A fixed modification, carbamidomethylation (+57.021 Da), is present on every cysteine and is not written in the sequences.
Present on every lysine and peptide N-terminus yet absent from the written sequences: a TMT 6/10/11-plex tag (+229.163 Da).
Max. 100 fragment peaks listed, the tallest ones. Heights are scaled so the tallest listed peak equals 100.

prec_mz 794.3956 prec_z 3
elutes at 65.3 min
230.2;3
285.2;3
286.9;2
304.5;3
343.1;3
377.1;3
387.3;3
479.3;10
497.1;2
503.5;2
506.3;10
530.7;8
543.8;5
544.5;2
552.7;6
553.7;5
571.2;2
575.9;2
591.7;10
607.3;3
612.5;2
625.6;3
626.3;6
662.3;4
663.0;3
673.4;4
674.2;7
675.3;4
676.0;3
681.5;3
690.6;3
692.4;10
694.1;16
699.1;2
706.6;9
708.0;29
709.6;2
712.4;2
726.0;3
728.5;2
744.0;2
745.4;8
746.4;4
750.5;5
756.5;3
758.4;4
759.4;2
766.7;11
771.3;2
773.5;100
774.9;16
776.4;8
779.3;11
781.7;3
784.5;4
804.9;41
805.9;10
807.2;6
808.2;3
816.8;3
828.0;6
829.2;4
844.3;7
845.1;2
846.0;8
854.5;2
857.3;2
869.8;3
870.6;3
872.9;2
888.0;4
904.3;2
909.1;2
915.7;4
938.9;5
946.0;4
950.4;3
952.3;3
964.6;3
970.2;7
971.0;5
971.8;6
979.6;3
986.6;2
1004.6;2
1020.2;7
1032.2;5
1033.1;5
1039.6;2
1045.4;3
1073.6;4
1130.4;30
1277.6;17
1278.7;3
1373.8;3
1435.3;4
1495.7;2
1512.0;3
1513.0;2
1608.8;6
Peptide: IYPAVPPHFCYLSQCSGR
How sure: near certain, 99%
PTMs: only the fixed ones | Formula: C105[13C]4H162N27[15N]O28S2 | Calculated monoisotopic mass: 2380.1659 Da | Share of listed intensity explained: 48% | Backbone bonds with an ion: 13 of 17 | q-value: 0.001 | Neutral mass: 2380.165 Da | Peptide ends: one end was not made by the enzyme | Order not shown by the fragments: P3-A4, S16-R18
Peak assignments:
343.1 b1
479.3 y4
506.3 b2
607.3 y5
694.1 y6
706.6 b10++
708.0 y11++
745.4 a5
773.5 b5
779.3 b11-H2O++ or b11-NH3++
804.9 y13++
807.2 y7
808.2 y7 M+1
854.5 y14++
888.0 b13++
1032.2 b15++
1130.4 y9
1277.6 y10
1278.7 y10 M+1

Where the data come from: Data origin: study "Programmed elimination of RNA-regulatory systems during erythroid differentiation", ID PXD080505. Species in the dataset: Homo sapiens and Mus musculus. Experimental condition: material: sorted blood reticulocytes; method: TMT multiplexed, SPS-MS3 with FAIMS; fraction: BPRP fraction 06. The proteins were cleaved with trypsin. Fragmentation by CID. Fragments were measured at unit resolution, so match them within 0.5 m/z.